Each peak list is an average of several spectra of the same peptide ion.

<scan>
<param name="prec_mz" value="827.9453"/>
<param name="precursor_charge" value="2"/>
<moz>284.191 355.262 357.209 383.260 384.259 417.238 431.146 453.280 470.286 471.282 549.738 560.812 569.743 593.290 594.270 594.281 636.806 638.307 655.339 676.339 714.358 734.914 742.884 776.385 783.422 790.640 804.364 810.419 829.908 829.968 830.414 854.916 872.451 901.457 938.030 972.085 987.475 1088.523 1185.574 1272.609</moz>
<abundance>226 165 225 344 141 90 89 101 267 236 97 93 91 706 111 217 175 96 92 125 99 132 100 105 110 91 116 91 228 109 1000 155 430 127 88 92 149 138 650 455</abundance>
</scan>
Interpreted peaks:
| m/z | ion |
|---|---|
| 417.238 | y4 |
| 676.339 | y6 +C[Carbamidomethyl]V |
| 872.451 | y8 +PV |
| 987.475 | y9 +D |
| 1088.523 | y10 +T |
| 1185.574 | y11 +P |
| 593.290 | y11 2+ |
| 1272.609 | y12 +S |
| 636.806 | y12 2+ |
| 742.884 | y14 2+ +IV |
| 284.191 | b3 +VAI |
| 383.260 | b4 +V |
| 470.286 | b5 +S |
| 783.422 | b8 +PTD |
| 355.262 | a4 |
| 384.259 | b4 isotope |
Rank 1: VAIVSPTDPVC[Carbamidomethyl]VAAQK [0.99]
Formula: C72H123N19O23S
Monoisotopic mass: 1653.8760 Da
Explained intensity: 52%
Backbone bonds with an ion: 9 of 15

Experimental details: The sample was sourced from Zea mays. The fragmentation method was CID.